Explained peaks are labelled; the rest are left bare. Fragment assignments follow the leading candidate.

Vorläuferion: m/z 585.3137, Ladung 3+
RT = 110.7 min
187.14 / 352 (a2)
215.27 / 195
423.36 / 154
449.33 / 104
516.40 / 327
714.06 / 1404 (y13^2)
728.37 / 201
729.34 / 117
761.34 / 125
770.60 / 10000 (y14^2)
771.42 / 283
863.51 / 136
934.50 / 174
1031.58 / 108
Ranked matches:
1) TILSDLVDSTGDYVKK (60%)
2) something else (40%)
Measured neutral mass: 1752.919 Da

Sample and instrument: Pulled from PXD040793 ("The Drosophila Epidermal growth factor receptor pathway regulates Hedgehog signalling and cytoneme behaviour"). Material from Drosophila melanogaster was analysed. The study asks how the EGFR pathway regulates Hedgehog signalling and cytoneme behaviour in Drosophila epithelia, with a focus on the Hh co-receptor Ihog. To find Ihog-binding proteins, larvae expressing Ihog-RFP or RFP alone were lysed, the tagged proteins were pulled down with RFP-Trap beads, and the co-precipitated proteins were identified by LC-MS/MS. Proteins were subjected to digestion with trypsin. Mass spectrometer: LTQ Orbitrap Velos. Fragmentation method: CID. The fragment scans are low resolution (about ±0.5 m/z).